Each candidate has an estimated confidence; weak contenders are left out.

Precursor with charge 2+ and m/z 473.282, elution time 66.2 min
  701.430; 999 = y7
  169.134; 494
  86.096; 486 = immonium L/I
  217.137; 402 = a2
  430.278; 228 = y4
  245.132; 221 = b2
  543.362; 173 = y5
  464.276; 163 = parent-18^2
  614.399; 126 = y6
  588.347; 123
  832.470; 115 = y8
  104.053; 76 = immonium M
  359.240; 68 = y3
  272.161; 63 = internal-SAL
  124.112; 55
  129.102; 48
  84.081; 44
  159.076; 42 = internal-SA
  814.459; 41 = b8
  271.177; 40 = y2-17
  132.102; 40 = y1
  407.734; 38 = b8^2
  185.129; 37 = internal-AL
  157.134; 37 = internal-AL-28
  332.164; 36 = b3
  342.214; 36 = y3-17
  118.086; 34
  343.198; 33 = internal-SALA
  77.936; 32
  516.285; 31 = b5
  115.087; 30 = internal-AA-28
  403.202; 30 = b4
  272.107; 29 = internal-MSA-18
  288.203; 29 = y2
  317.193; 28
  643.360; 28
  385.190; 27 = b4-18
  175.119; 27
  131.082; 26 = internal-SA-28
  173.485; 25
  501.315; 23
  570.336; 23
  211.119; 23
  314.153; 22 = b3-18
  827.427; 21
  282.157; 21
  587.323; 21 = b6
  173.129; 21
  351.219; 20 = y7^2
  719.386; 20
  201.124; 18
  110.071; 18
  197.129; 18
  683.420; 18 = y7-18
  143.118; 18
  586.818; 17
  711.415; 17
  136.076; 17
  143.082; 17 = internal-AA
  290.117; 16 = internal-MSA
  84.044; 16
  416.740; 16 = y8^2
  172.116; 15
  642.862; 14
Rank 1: LMSALAARL [99%]
Explained intensity: 75%
Source protein: Bifunctional methylenetetrahydrofolate dehydrogenase/cyclohydrolase, mitochondrial (MTHFD2, P13995)
Location: 6-14
Precursor neutral mass: 944.549 Da
Order not fixed by the main ion series: none

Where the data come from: Sample from Homo sapiens. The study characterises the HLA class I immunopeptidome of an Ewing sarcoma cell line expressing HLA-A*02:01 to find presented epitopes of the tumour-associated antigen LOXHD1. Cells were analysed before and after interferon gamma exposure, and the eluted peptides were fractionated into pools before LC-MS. Sample conditions: run type: fraction series; strain: SK-N-MC expressing HLA-A*02:01; material: cells; health: Ewing sarcoma; treatment: interferon gamma; dose: 100 IU/mL; time: 24 h; extract: HLA class I peptides (bb7.2 immunoprecipitation); fraction: 4. The peptides were not produced by a protease digestion step. The instrument in this experiment was Orbitrap Fusion; ions were fragmented by HCD.